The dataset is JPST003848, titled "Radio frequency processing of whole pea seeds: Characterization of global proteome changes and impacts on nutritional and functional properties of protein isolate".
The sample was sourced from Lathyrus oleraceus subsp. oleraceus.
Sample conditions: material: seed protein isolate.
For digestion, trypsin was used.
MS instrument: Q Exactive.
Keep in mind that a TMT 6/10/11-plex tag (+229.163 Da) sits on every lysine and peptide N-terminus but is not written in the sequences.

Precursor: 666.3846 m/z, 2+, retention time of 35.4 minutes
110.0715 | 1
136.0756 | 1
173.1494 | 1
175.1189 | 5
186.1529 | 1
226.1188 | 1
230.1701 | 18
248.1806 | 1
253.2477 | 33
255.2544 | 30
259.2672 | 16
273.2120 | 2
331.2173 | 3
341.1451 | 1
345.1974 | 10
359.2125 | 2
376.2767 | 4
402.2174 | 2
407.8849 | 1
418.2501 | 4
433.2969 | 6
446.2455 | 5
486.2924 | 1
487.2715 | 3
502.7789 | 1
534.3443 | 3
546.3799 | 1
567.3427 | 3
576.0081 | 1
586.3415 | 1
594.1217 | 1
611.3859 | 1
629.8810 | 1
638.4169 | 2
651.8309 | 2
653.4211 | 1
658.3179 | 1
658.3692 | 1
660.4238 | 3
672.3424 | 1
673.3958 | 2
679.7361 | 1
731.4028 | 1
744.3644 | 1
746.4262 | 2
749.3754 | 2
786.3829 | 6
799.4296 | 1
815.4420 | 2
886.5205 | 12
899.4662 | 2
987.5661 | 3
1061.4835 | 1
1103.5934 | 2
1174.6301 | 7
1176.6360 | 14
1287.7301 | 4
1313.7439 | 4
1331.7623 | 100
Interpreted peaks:
  376.2767 y1
  433.2969 y2
  546.3799 y3
  660.4238 y4
  886.5205 y6
  987.5661 y7
  345.1974 b1
  446.2455 b2
  672.3424 b4
  786.3829 b5
  899.4662 b6
  418.2501 a2
  1331.7623 prec
  230.1701 cleaved tag
Peptide call: DTPENIGK
Est. probability: 0.99
Modifications: only the fixed ones | Calculated monoisotopic mass: 1330.7498 Da | Precursor mass error: +3.6 ppm | Share of listed intensity explained: 50% | Cleavages seen: 6 of 7 | Source protein: Apoptosis inhibitor 5 (KIW84_073065, A0A9D4VMM3) | Protein positions: 151-158 | Measured neutral mass: 1330.755 Da | Order not shown by the fragments: P3-E4